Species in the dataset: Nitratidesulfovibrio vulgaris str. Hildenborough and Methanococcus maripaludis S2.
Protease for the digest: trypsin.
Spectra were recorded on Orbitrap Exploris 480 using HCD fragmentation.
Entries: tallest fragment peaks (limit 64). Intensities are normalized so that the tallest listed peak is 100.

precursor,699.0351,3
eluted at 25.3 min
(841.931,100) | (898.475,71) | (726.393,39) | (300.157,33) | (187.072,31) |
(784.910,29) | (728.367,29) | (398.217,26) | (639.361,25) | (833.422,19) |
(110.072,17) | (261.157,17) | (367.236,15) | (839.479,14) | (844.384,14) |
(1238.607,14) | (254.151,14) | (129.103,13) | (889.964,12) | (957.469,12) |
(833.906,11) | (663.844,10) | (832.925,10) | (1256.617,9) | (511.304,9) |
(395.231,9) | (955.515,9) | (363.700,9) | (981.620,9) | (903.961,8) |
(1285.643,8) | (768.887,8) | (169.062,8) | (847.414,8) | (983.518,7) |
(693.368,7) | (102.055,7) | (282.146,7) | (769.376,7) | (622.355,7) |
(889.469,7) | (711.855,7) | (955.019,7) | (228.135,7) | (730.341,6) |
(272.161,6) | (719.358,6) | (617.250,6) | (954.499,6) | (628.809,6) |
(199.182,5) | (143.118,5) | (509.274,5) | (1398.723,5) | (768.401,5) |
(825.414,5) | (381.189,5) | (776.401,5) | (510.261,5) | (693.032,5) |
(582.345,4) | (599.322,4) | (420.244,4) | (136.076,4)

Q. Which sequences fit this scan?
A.
* EGIINIERESDLSGAIHNK	0.99

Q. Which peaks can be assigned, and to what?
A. y15++ (841.931); y16++ (898.475); y7 (726.393); b3 (300.157); b2 (187.072); y14++ (784.910); y13++ (728.367); y3 (398.217); y6 (639.361); y15-NH3++ (833.422); H immonium (110.072); y2 (261.157); y8 (839.479); b11-H2O (1238.607); y1-H2O (129.103); y16-NH3++ (889.964); y12++ (663.844); y15-H2O++ (832.925); b11 (1256.617); y4 (511.304); b4-H2O (395.231); y17++ iso1 (955.515); y7++ (363.700); b2-H2O (169.062); y18++ (983.518); precursor-H2O+++ iso1 (693.368); a1 (102.055); b3-H2O (282.146); b6-H2O (622.355); y16-H2O++ (889.469); y17++ (955.019); internal IN (228.135); a3 (272.161); y13-H2O++ (719.358); y9 (954.499); b11++ (628.809); b5-H2O (509.274); y3-NH3 (381.189); y14-NH3++ (776.401); b5-NH3 (510.261); precursor-H2O+++ (693.032); y16+++ (599.322); y8++ (420.244)